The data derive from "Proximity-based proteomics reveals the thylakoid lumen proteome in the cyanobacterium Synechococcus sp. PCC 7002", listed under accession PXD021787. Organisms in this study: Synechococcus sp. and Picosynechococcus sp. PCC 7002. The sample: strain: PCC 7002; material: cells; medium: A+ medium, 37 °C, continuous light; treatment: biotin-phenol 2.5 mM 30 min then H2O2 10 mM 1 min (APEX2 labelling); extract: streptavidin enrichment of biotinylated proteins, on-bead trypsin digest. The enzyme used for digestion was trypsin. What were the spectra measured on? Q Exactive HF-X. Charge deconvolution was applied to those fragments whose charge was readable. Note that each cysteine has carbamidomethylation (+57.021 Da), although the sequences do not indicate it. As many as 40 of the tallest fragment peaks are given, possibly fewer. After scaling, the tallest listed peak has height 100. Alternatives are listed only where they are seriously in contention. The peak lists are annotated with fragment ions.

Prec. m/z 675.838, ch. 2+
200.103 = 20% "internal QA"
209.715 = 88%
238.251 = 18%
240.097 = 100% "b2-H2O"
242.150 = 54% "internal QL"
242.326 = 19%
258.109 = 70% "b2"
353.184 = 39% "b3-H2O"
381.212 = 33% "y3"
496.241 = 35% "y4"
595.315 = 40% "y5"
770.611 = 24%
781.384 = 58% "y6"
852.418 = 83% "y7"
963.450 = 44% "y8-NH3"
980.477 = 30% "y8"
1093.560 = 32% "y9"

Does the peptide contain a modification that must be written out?
The answer is no.

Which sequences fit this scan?
EQLQAWVDYAK, 99%

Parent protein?
LL-diaminopimelate aminotransferase (dapL, B1XKF6, Picosynechococcus sp.), residues 196 to 206.